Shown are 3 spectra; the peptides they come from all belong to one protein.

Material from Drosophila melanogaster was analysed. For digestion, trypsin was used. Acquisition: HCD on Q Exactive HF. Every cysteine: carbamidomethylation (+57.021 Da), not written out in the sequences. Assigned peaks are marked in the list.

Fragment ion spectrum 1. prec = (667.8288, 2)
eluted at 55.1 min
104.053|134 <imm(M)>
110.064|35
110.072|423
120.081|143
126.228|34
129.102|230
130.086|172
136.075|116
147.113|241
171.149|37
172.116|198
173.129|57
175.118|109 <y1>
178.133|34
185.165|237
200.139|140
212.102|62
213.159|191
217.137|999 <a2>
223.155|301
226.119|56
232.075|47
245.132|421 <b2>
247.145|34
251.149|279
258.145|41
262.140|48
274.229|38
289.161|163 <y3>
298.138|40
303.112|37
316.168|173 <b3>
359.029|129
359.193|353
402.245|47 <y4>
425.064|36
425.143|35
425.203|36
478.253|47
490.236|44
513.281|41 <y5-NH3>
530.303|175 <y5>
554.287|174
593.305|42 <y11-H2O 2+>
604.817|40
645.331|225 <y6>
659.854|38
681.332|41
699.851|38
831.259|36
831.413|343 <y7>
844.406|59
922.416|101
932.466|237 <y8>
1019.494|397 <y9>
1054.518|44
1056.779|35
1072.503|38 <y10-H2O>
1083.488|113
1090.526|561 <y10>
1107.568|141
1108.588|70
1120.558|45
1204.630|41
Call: MLASTWDQIGGR - 99%

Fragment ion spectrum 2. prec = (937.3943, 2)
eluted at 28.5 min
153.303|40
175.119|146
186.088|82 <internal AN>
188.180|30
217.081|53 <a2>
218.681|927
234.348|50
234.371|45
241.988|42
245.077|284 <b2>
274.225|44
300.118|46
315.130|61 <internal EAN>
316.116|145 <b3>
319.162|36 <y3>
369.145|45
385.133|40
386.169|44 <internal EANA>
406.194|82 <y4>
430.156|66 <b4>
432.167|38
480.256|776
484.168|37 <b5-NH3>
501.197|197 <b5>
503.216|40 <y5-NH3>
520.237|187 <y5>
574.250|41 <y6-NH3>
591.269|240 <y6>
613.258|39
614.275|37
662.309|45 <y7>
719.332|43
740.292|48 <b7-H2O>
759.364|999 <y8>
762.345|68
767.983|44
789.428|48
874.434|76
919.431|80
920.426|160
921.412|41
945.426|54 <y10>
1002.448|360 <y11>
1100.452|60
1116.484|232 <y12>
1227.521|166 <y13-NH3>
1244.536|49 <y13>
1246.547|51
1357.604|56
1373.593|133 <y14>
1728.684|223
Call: DEANAEQNGGEPAANSGDK - 99%

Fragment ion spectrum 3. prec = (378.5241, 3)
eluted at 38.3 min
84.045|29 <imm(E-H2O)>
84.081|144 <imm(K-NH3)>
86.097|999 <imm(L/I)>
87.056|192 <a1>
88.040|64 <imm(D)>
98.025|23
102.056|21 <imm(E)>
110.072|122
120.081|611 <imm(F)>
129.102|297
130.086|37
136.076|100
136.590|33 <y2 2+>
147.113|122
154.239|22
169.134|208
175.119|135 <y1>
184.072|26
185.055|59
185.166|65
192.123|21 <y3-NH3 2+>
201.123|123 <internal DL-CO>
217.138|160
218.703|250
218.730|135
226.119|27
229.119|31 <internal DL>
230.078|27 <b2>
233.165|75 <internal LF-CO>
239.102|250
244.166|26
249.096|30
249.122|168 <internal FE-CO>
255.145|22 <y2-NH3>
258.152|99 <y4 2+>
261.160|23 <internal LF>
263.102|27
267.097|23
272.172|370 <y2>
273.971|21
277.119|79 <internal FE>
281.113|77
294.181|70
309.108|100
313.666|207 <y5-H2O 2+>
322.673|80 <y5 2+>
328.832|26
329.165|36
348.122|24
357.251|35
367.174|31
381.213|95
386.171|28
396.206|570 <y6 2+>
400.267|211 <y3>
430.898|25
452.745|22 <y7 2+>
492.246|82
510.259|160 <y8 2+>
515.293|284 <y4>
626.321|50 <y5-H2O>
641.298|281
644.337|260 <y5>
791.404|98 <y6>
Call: NDLFEDKPR - 99%

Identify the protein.
Hsc70Cb, isoform G (Hsp110, M9MSL3).

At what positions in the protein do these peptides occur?
NDLFEDKPR (186-194), MLASTWDQIGGR (220-231), DEANAEQNGGEPAANSGDK (798-816).

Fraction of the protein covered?
They cover 40 of 836 residues (5%).